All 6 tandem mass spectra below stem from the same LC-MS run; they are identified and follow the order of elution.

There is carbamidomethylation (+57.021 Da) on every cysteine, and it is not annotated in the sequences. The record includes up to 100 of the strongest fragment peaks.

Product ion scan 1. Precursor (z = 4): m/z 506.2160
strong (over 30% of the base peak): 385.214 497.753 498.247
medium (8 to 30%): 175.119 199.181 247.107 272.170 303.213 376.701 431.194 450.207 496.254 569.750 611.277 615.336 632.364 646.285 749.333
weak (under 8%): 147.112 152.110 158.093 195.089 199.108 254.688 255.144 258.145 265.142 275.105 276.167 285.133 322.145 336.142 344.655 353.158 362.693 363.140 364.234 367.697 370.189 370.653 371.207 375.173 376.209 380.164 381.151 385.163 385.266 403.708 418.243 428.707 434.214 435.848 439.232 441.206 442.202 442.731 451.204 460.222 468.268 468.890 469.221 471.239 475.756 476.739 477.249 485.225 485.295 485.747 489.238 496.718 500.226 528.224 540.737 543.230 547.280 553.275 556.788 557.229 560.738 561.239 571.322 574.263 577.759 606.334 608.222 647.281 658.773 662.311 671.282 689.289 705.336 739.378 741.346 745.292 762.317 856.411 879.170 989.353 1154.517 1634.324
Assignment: EYKGNNCEQCKDGYTR
Est. probability: 0.99
Calculated monoisotopic mass: 2020.8367 Da
Backbone bonds with an ion: 8 of 15
Organism: Nematostella vectensis
Neutral mass: 2020.835 Da
Labelled peaks: y1-NH3 = 158.093 | y1 = 175.119 | b2-H2O = 275.105 | y2 = 276.167 | b6-H2O++ = 344.655 | y6++ = 370.189 | y3 = 439.232 | y7-H2O++ = 441.206 | y7++ = 450.207 | b4-H2O = 460.222 | y4 = 496.254 | y9-H2O++ = 569.750 | b5-H2O = 574.263 | y5 = 611.277 | y10++ = 658.773 | b6-NH3 = 689.289 | y6 = 739.378

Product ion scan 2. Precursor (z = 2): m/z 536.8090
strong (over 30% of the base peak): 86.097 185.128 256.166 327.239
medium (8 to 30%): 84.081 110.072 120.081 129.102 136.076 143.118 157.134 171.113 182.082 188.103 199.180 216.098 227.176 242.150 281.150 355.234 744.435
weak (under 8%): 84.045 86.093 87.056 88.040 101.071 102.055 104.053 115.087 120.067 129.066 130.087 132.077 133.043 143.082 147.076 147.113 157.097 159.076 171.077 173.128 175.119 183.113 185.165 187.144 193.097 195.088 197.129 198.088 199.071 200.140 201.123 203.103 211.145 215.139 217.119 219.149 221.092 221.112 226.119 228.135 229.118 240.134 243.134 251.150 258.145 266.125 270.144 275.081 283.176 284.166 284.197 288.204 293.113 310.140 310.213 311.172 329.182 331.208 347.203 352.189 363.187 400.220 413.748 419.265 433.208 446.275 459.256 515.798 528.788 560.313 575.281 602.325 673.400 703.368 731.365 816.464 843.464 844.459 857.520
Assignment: NTLALNVTAR
Est. probability: 0.99
Calculated monoisotopic mass: 1071.6037 Da
Backbone bonds with an ion: 7 of 9
Organism: Nematostella vectensis
Neutral mass: 1071.603 Da
Labelled peaks: imm. L/I = 86.097 | a1 = 87.056 | y1 = 175.119 | a2 = 188.103 | b2-H2O = 198.088 | b2-NH3 = 199.071 | b2 = 216.098 | b3-H2O = 311.172 | b3 = 329.182 | y3 = 347.203 | b4 = 400.220 | y4 = 446.275 | y5 = 560.313 | y6 = 673.400 | y7 = 744.435 | y8 = 857.520

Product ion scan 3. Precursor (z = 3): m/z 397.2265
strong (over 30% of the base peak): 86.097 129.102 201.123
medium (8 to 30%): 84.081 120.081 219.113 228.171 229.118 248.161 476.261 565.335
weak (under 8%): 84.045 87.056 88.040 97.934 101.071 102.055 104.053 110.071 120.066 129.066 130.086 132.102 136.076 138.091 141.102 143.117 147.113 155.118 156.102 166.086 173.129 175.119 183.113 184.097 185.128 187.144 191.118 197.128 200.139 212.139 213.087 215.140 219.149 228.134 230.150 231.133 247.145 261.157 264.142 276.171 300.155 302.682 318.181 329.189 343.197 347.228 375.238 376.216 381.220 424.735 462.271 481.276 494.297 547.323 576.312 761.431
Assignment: DILSGKNPFAK
Est. probability: 0.90
Calculated monoisotopic mass: 1188.6503 Da
Backbone bonds with an ion: 7 of 10
Organism: Nematostella vectensis
Neutral mass: 1188.658 Da
Labelled peaks: imm. K-NH3 = 84.081 | imm. L/I = 86.097 | imm. N = 87.056 | a1 = 88.040 | imm. F = 120.081 | y1-H2O = 129.102 | y1-NH3 = 130.086 | y1 = 147.113 | y3++ = 183.113 | int FA-CO = 191.118 | y2-H2O = 200.139 | a2 = 201.123 | int FA = 219.113 | b2 = 229.118 | y7++ = 381.220 | y8++ = 424.735 | y4 = 462.271 | y9++ = 481.276 | y5 = 576.312 | y7 = 761.431

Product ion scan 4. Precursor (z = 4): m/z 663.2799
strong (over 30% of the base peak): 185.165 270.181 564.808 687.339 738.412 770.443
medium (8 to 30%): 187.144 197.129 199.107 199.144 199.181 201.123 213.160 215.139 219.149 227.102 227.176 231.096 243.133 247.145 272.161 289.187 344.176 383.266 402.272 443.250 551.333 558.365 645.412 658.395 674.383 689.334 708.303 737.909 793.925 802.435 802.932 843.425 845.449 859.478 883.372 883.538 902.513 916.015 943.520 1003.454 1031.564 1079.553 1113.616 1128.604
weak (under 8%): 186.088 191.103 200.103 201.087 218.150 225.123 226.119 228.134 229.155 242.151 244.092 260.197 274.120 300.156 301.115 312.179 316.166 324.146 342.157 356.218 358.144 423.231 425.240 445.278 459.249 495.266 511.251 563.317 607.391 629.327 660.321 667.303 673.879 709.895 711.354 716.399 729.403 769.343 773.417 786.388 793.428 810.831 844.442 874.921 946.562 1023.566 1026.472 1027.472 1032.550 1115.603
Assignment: GFHPSWGNFGDDSGGECGVPMFHR
Est. probability: 0.90
Calculated monoisotopic mass: 2649.0914 Da
Backbone bonds with an ion: 10 of 23
Organism: Nematostella vectensis
Neutral mass: 2649.090 Da
Labelled peaks: y2 = 312.179 | b3-H2O = 324.146 | b3 = 342.157 | y5++ = 344.176 | y3 = 459.249 | y12++ = 667.303 | y5 = 687.339 | b7 = 769.343 | y15++ = 810.831 | y7 = 843.425 | b8 = 883.372 | y8 = 1003.454

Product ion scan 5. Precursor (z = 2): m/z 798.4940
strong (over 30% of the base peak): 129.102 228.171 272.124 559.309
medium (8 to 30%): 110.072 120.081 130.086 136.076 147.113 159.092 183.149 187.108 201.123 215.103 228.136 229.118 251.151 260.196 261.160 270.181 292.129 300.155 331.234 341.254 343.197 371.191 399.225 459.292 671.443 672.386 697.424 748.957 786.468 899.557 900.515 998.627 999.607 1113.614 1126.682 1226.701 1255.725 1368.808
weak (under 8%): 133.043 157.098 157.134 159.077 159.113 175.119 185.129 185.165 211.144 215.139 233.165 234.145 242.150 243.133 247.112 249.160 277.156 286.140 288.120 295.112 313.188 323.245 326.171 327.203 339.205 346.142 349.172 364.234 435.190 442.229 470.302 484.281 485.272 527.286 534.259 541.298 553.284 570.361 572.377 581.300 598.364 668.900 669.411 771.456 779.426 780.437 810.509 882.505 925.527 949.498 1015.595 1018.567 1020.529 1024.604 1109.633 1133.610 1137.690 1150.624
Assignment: VKIEQVIDVLQAIK
Est. probability: 0.99
Calculated monoisotopic mass: 1594.9658 Da
Backbone bonds with an ion: 13 of 13
Organism: Nematostella vectensis
Neutral mass: 1594.973 Da
Labelled peaks: y1-H2O = 129.102 | y1-NH3 = 130.086 | y1 = 147.113 | b2-NH3 = 211.144 | b2 = 228.171 | y2 = 260.196 | int LQA = 313.188 | b3-H2O = 323.245 | y3 = 331.234 | b3 = 341.254 | int IEQ = 371.191 | y4 = 459.292 | b4 = 470.302 | y5 = 572.377 | b12++ = 668.900 | y6 = 671.443 | b6 = 697.424 | y13++ = 748.957 | y7 = 786.468 | b7 = 810.509 | y8 = 899.557 | b8 = 925.527 | y9 = 998.627 | b9 = 1024.604 | y10 = 1126.682 | b10 = 1137.690 | y11 = 1255.725 | y12 = 1368.808

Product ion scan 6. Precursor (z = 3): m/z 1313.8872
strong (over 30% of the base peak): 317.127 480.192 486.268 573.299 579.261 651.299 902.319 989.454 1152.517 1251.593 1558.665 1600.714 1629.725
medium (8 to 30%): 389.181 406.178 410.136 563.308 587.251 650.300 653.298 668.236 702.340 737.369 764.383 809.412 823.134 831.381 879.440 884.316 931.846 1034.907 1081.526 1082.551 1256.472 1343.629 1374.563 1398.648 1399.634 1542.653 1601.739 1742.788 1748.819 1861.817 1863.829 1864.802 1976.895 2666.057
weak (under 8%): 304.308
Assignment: EFFM(ox)DSEPCTLDCTMFGLLACFVYGTEESPQNK
Est. probability: 0.90
Calculated monoisotopic mass: 3938.6494 Da
Backbone bonds with an ion: 12 of 32
Organism: Nematostella vectensis
Neutral mass: 3938.640 Da
Labelled peaks: b3-H2O = 406.178 | int FM(ox)D = 410.136 | y4 = 486.268 | y5 = 573.299 | int PCTLD = 587.251 | b5-H2O = 668.236 | y6 = 702.340 | y7 = 831.381 | b7-H2O = 884.316 | b7 = 902.319 | y9 = 989.454 | y10 = 1152.517 | y11 = 1251.593 | y12 = 1398.648 | y13 = 1558.665 | y14 = 1629.725 | y15 = 1742.788

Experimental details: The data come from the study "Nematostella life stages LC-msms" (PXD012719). The sample under study is from Nematostella vectensis. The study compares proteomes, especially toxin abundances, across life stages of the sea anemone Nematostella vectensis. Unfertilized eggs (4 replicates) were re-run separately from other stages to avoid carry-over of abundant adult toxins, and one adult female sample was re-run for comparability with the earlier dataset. Enzymatic digestion was performed using trypsin. The measurements used Q Exactive as the mass spectrometer and HCD for fragmentation.